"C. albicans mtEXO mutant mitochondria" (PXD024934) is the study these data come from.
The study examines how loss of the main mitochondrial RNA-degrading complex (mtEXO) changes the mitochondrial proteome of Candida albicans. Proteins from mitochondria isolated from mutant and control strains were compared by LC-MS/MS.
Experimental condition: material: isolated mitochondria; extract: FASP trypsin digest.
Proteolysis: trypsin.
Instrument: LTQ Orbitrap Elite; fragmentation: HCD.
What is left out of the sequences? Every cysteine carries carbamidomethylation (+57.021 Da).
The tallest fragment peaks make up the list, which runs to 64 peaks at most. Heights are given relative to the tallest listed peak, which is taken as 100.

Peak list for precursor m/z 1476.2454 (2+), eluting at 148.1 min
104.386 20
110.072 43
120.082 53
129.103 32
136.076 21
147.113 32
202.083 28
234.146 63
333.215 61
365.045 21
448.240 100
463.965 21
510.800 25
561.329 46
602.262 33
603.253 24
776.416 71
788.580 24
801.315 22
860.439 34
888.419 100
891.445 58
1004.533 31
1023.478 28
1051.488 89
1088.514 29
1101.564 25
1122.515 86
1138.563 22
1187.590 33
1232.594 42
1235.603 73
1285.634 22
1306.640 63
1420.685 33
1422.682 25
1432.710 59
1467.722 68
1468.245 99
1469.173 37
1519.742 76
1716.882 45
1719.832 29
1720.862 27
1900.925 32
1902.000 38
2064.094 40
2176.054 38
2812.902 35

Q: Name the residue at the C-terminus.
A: Lysine, written K.

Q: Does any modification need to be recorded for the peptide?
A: No modifications to list.

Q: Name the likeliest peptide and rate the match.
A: NSFSTTLHYALANVSLNNIDNTIDVSK (almost certain)

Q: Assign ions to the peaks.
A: immonium H at 110.072 | immonium F at 120.082 | y1-18 at 129.103 | immonium Y at 136.076 | y1 at 147.113 | b2 at 202.083 | y2 at 234.146 | y3 at 333.215 | y4 at 448.240 | y5 at 561.329 | y7 at 776.416 | b16(2+) at 860.439 | b8 at 888.419 | y8 at 891.445 | y9 at 1004.533 | b9 at 1051.488 | y10-17 at 1101.564 | b10 at 1122.515 | b22-17(2+) at 1187.590 | y11 at 1232.594 | b11 at 1235.603 | b12 at 1306.640 | b13 at 1420.685 | y13 at 1432.710 | parent-17(2+) at 1467.722 | b14 at 1519.742 | y16 at 1716.882 | y19 at 2064.094 | b20 at 2176.054

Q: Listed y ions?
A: y1, y2, y3, y4, y5, y7, y8, y9, y11, y13, y16 and y19.

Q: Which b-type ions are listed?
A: b2, b8, b9, b10, b11, b12, b13, b14, b16 and b20.